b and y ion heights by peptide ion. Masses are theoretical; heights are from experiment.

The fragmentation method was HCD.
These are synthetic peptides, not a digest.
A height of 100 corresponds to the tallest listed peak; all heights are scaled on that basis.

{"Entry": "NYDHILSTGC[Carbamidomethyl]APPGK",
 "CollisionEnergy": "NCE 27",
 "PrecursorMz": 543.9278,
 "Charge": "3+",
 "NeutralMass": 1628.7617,
 "mz": [147.113, 199.624, 301.187, 315.157, 343.668, 394.192, 398.240, 437.708, 469.277, 501.238, 530.199, 629.308, 643.283, 676.835, 686.329, 742.335, 756.367, 787.377, 843.400, 874.409, 987.493, 1001.469, 1232.536],
 "int": [8, 7, 20, 14, 12, 10, 100, 8, 46, 10, 6, 23, 22, 19, 40, 7, 32, 17, 14, 21, 9, 8, 7],
 "ion": ["y1+", "y4++", "y3+", "y6++", "y7++", "y8++", "y4+", "y9++", "y5+", "b9++", "b4+", "y6+", "b5+", "y13++", "y7+", "b14++", "b6+", "y8+", "b7+", "y9+", "y10+", "b9+", "b11+"]}

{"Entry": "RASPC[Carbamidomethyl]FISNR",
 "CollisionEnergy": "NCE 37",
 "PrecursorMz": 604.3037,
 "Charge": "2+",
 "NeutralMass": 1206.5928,
 "mz": [175.119, 228.146, 286.634, 289.162, 315.178, 360.168, 376.194, 398.692, 412.230, 416.710, 447.219, 460.226, 489.278, 490.735, 572.261, 636.346, 719.329, 796.377, 832.413, 893.430, 919.445, 980.462, 1033.488, 1051.499],
 "int": [100, 13, 10, 12, 24, 7, 22, 2, 3, 1, 21, 4, 17, 4, 63, 24, 75, 22, 30, 62, 18, 44, 27, 60],
 "ion": ["y1+", "b2+", "b5++", "y2+", "b3+", "b6++", "y3+", "y6++", "b4+", "b7++", "y7++", "b8++", "y4+", "y8++", "b5+", "y5+", "b6+", "y6+", "b7+", "y7+", "b8+", "y8+", "b9+", "y9+"]}

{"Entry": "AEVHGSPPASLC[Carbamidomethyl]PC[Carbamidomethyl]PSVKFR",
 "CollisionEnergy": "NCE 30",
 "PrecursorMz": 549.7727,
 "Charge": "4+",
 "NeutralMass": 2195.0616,
 "mz": [175.119, 201.087, 339.664, 367.221, 384.188, 388.190, 437.214, 447.237, 450.282, 467.225, 495.763, 506.923, 523.767, 539.274, 575.778, 581.268, 652.309, 675.836, 678.321, 711.355, 733.436, 759.881, 846.410, 893.466, 933.442, 990.519],
 "int": [14, 6, 25, 10, 12, 21, 10, 8, 5, 7, 100, 7, 7, 7, 79, 51, 6, 26, 17, 26, 56, 12, 12, 10, 16, 38],
 "ion": ["y1+", "b2+", "b7++", "y6++", "y9+++", "b8++", "b4+", "y7++", "y3+", "b10++", "y8++", "y13+++", "b11++", "y14+++", "y9++", "b6+", "b13++", "y11++", "b7+", "y12++", "y6+", "y13++", "b9+", "y7+", "b10+", "y8+"]}

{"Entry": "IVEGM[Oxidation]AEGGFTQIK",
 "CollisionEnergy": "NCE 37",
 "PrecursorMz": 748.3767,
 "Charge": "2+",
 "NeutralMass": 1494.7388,
 "mz": [147.113, 213.160, 260.197, 342.202, 388.255, 399.224, 489.303, 546.259, 617.296, 636.372, 693.393, 750.414, 879.457, 950.494, 1097.530, 1154.551, 1283.594],
 "int": [32, 96, 34, 9, 23, 9, 54, 4, 2, 15, 24, 100, 48, 59, 4, 16, 11],
 "ion": ["y1+", "b2+", "y2+", "b3+", "y3+", "b4+", "y4+", "b5+", "b6+", "y5+", "y6+", "y7+", "y8+", "y9+", "y10+", "y11+", "y12+"]}